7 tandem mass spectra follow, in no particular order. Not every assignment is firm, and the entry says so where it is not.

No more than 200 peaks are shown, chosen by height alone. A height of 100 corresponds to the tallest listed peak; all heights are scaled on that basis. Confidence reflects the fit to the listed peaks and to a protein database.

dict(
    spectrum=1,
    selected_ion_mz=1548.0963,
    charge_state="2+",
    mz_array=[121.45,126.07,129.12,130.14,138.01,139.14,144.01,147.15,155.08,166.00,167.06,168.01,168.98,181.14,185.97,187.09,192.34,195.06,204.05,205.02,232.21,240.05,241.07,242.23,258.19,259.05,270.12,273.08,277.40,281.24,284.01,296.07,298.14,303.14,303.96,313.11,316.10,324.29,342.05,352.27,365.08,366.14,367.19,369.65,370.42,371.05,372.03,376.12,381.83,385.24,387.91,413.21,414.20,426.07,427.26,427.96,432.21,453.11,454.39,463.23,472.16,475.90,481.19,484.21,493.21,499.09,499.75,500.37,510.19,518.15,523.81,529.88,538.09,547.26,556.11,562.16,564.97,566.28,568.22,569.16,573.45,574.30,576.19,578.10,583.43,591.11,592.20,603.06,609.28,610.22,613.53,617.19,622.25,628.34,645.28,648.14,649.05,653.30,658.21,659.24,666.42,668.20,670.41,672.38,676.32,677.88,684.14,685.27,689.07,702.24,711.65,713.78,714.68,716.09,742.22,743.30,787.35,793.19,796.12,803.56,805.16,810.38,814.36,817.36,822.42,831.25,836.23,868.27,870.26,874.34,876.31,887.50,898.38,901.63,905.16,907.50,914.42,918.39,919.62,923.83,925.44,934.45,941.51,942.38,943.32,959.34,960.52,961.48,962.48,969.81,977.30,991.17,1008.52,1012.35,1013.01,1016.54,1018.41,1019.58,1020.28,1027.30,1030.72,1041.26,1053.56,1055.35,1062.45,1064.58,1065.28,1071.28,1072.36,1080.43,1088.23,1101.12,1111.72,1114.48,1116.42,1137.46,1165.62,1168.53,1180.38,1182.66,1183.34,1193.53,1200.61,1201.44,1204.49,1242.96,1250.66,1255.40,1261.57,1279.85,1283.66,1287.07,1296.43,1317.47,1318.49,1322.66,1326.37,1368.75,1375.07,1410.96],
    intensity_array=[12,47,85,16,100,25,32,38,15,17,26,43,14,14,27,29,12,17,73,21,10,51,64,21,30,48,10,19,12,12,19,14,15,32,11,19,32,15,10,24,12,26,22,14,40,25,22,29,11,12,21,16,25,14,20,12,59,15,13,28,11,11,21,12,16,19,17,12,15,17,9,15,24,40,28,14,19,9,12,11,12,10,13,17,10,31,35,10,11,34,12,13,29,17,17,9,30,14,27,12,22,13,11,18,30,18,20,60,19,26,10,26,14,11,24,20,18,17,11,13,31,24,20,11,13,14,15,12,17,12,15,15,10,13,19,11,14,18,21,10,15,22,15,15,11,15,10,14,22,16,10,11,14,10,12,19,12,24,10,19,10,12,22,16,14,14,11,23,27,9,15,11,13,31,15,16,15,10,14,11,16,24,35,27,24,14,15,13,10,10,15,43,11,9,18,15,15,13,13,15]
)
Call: [Dehydrated]-EEEEEGEKEEEEEGQEEEEEEDEGVK via the M+2 peak, 98%
Mods: dehydration on the N-terminus
Source protein: Neurofilament medium polypeptide (Nefm, P08553)
Order not fixed by the main ion series: E1-E2, E5-G6, E9-E18, G24-V25
Interpreted peaks: y1 (147.15) | y3 (303.14) | y4 (432.21) | y5 (547.26) | y6 (676.32) | y7 (805.16) | y8 (934.45) | b2 (241.07) | b4 (499.09) | b6 (685.27) | b7 (814.36) | b8 (942.38) | y1-H2O (129.12) | y4-H2O (414.20) | y7-H2O (787.35) | b4-H2O (481.19) | b5-H2O (610.22) | a3 (342.05) | b10 or b20-H2O^2 (1200.61) | b8+i (943.32)

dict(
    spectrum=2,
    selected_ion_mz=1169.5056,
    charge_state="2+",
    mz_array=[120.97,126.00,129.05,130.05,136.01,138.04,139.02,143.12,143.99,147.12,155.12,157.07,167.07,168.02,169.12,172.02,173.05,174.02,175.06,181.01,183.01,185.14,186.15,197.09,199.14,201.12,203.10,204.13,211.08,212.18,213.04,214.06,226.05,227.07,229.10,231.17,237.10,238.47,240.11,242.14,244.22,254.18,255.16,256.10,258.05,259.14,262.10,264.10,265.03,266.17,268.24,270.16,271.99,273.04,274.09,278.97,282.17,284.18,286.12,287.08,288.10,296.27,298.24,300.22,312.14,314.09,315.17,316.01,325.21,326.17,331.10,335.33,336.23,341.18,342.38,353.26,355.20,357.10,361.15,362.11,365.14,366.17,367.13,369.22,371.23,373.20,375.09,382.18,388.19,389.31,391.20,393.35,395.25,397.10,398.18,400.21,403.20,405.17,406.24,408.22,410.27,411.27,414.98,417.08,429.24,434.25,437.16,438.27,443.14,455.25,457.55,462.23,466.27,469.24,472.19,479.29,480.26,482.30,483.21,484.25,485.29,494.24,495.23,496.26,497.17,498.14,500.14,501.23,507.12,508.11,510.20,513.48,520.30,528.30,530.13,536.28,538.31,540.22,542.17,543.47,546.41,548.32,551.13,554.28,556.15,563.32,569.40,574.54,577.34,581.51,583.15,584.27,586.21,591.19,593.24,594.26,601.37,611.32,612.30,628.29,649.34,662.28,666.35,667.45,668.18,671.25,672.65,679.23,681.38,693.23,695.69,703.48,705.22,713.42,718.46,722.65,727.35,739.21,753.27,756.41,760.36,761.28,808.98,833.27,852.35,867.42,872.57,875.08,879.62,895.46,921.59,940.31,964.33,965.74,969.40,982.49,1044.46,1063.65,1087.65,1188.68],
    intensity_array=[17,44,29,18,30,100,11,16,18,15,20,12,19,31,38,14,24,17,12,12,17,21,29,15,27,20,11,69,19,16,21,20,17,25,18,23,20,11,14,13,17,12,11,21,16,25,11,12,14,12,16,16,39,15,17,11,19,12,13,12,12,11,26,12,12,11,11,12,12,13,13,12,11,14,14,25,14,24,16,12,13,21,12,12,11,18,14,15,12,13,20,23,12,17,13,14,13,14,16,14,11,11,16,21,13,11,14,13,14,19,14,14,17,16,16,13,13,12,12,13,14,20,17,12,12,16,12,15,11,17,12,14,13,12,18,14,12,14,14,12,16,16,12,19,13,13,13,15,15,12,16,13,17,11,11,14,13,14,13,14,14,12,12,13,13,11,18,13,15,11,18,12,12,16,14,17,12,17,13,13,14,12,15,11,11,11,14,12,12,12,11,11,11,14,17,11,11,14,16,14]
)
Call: no peptide assigned

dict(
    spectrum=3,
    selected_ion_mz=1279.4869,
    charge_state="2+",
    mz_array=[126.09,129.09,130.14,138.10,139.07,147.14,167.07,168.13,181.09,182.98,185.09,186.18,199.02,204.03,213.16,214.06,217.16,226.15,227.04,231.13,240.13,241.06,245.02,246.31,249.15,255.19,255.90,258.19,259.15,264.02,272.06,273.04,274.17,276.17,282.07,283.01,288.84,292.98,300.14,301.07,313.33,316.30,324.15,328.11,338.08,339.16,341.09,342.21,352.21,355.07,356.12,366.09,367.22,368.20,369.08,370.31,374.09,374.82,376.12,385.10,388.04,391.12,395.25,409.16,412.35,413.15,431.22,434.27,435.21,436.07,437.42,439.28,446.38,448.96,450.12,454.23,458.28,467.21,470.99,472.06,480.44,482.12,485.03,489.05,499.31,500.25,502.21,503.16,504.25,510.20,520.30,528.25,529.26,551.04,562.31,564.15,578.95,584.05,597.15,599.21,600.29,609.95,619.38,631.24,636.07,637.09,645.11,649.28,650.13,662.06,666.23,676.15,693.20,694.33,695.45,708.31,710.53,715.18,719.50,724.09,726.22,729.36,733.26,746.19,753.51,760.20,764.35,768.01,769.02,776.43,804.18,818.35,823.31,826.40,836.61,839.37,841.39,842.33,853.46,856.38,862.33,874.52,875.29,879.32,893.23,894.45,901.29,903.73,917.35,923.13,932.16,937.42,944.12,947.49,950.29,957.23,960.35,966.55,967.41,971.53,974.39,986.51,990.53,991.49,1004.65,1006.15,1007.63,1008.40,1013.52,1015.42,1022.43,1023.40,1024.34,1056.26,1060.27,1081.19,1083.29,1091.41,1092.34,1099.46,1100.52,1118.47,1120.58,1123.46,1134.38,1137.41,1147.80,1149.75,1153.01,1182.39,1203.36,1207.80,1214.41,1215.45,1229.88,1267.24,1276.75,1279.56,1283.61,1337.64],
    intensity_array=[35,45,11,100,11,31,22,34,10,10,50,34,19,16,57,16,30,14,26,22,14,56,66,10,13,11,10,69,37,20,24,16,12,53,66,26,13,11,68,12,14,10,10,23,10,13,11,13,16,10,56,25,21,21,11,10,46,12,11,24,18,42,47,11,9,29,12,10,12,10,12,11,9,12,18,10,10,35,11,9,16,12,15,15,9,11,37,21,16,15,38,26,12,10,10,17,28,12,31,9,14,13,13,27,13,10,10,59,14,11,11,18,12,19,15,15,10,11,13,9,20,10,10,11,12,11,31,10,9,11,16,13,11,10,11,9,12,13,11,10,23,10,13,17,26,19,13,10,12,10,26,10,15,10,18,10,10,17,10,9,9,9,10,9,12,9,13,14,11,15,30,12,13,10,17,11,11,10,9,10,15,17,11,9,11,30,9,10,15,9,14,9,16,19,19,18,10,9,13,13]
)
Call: NGSLDS[Phospho]PGK[Acetyl]QDAEDEEDEEDEK, 70%; or [Acetyl]-NGSLDS[Phospho]PGKQDAEDEEDEEDEK, 30%
Source protein: Nuclear migration protein nudC (Nudc, O35685)
Interpreted peaks (first sequence): y1 (147.14) | y2 (276.17) | y3 (391.12) | y4 (520.30) | y5 (649.28) | y6 (764.35) | y8 (1022.43) | y9 (1137.41) | y1-H2O (129.09) | y2-H2O (258.19) | b3-H2O (241.06) | b7-H2O (733.26) | b10-H3PO4 (1008.40) | a3 (231.13) | y5+i (650.13) | y8+i (1023.40)

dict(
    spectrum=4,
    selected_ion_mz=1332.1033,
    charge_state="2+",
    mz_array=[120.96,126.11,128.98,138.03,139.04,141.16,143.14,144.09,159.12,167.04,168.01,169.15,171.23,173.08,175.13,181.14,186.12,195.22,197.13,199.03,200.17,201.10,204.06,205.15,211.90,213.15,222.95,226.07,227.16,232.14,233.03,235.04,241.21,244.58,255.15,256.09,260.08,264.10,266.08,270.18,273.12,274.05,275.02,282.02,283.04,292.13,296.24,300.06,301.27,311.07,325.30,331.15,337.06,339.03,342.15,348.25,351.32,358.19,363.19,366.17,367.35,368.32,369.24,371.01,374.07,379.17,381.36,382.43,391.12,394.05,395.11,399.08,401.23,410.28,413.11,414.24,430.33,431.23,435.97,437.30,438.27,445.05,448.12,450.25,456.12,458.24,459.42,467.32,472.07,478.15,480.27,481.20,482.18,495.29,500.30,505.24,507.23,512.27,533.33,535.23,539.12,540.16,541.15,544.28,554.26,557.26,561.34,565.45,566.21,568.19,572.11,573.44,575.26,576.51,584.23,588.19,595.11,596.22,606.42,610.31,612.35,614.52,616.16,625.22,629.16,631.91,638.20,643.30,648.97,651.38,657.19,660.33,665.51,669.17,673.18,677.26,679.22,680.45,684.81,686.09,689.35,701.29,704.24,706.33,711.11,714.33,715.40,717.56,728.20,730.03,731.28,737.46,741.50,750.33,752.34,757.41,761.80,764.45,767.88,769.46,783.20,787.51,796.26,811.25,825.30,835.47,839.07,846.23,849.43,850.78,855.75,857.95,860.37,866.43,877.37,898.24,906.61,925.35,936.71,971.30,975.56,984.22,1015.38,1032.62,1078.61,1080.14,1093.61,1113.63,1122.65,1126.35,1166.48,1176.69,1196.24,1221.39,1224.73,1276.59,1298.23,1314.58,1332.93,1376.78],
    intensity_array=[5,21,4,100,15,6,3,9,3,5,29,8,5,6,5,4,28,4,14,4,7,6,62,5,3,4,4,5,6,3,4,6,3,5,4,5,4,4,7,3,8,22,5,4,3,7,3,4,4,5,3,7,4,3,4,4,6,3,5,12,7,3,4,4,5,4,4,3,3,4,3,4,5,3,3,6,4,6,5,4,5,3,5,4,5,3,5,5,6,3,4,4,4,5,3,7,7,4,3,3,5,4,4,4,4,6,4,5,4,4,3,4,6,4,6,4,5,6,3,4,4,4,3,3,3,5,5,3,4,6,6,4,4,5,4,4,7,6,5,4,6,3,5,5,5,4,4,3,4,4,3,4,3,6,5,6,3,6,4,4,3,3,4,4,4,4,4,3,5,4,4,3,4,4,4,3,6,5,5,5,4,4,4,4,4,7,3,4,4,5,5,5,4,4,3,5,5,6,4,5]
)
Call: none found

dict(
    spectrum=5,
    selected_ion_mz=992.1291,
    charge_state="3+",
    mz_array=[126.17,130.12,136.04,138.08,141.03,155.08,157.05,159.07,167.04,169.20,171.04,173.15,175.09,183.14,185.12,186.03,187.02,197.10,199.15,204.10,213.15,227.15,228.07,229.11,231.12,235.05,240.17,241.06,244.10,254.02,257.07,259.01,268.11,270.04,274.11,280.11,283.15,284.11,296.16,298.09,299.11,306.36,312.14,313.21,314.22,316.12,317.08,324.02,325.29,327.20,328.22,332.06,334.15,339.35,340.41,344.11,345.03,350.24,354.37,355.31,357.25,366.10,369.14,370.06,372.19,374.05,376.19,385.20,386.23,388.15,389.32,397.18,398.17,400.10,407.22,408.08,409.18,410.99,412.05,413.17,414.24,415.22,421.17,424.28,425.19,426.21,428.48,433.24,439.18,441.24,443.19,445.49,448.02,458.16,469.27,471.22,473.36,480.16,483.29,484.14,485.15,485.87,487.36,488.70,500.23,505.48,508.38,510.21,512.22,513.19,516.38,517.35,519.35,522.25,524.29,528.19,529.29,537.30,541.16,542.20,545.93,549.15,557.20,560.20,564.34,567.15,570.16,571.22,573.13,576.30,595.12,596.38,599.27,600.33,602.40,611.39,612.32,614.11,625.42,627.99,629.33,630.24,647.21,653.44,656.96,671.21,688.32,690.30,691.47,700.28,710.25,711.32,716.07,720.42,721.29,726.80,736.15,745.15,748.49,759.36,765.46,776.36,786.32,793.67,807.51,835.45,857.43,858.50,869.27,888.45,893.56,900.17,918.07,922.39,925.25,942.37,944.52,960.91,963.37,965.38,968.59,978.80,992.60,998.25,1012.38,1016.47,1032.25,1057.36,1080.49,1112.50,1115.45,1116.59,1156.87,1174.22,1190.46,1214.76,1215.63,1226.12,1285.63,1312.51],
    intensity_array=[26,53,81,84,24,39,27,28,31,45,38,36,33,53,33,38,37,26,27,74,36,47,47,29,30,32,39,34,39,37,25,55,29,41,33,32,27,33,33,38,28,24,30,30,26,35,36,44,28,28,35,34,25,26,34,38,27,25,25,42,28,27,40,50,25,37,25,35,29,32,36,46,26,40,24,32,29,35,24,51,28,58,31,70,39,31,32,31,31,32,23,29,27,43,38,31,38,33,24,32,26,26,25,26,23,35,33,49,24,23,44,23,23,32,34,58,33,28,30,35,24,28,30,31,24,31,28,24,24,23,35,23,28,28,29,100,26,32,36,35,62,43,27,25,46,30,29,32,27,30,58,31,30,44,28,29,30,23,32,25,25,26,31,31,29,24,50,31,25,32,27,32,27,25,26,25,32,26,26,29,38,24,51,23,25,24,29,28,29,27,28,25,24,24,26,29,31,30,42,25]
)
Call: not identified

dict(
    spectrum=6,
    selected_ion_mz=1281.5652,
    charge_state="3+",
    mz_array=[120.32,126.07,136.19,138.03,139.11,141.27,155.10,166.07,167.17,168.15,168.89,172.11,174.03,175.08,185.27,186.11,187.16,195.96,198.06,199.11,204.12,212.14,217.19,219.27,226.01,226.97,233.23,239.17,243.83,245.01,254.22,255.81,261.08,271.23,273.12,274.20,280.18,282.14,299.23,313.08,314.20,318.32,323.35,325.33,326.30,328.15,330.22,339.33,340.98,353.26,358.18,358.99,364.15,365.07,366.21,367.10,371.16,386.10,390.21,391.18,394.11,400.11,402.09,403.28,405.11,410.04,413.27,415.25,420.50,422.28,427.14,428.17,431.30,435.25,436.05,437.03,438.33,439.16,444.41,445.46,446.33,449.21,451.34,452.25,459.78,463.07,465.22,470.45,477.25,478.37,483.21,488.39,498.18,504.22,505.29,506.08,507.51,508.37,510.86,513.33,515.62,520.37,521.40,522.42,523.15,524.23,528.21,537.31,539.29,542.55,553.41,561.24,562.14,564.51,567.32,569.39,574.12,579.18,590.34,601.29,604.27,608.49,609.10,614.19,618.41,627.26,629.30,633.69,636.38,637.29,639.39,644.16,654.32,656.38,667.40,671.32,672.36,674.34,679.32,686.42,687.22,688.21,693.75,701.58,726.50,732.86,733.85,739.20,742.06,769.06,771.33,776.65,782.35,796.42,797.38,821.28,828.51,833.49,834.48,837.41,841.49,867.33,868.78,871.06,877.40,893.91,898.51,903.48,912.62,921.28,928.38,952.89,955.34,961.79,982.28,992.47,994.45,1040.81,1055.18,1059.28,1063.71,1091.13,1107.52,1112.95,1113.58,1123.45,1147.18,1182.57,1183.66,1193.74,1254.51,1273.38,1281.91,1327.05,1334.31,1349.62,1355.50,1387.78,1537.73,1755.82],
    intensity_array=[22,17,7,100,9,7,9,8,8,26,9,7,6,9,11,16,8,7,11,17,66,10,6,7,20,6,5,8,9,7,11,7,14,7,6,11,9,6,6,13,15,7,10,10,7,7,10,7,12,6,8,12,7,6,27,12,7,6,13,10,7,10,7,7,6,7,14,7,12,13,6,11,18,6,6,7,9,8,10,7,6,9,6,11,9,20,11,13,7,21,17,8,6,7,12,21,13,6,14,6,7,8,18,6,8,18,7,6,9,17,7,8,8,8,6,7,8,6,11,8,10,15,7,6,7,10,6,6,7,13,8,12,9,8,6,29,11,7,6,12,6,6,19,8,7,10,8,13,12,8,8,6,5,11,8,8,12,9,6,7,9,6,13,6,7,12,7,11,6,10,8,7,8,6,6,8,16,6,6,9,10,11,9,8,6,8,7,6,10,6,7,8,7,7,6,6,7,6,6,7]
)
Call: unknown

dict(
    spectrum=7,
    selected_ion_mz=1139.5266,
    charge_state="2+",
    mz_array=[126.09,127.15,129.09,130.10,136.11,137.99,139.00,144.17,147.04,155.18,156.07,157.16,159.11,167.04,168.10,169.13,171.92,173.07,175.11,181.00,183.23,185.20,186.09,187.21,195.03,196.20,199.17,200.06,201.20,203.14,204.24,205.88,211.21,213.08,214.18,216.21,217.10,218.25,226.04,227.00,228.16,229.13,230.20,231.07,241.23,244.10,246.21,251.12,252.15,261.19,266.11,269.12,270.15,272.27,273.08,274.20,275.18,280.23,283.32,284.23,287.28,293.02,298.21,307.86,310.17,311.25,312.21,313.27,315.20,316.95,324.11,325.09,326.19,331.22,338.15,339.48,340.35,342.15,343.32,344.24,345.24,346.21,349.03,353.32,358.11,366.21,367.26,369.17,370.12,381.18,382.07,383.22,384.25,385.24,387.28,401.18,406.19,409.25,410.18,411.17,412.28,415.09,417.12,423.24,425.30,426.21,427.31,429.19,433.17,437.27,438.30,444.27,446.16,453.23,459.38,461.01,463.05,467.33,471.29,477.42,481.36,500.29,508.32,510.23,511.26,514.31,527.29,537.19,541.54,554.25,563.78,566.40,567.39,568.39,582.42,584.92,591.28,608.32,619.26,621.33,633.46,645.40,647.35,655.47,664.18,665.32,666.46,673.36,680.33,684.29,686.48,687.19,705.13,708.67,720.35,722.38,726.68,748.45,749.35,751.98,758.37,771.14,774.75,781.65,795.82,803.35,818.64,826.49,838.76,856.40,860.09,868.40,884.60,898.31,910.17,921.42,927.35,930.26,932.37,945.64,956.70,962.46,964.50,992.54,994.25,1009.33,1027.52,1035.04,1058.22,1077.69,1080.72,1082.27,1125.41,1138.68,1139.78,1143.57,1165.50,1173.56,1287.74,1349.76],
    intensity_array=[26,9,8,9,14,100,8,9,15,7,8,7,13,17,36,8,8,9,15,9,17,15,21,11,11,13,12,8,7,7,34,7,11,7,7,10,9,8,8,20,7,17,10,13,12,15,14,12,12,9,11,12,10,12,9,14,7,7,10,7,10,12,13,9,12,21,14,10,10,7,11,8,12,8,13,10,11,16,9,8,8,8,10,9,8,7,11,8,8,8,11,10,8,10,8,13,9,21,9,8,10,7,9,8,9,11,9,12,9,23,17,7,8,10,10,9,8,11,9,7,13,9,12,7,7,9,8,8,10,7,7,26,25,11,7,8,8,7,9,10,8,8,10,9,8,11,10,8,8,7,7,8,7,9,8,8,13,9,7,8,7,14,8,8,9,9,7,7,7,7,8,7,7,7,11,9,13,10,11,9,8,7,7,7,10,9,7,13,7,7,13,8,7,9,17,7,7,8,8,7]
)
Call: no confident match

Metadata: The sample derives from Mus musculus. The experiment used Orbitrap Fusion Lumos as its mass spectrometer. Fragment masses are of low resolution, good to about 0.5 m/z.